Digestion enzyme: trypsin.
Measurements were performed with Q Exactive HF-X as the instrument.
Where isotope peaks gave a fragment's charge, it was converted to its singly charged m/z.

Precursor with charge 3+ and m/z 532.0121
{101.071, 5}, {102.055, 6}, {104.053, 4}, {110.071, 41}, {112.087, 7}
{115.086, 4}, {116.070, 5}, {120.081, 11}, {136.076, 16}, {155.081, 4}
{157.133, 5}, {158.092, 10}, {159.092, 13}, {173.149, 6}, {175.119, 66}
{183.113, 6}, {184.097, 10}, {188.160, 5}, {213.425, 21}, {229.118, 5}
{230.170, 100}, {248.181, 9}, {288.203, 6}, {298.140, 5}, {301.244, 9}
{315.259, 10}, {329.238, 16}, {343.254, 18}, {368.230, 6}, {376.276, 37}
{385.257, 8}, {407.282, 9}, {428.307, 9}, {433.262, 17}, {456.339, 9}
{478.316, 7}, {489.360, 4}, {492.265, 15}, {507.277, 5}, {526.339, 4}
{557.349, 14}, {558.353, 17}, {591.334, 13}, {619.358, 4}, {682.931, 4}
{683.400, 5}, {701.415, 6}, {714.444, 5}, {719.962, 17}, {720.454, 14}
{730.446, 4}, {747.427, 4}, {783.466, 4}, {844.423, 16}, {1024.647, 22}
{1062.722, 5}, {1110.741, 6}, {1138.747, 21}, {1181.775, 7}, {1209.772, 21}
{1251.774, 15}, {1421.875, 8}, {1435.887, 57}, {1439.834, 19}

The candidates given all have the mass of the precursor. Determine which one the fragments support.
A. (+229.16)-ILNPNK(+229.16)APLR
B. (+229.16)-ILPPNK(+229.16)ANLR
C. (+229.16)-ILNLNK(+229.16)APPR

A

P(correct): 99%
Fragment matches: 230.170 cleaved tag, 175.119 y1, 1024.647 y7, 1209.772 b7, 343.254 b1, 1251.774 y9, 158.092 y1-NH3, 315.259 a1, 456.339 b2, 407.282 y5^2, 385.257 y3, 1181.775 a7, 112.087 immonium R-NH3, 288.203 y2, 368.230 y3-NH3, 683.400 int NPNK(+229.16), 526.339 prec-NH3^3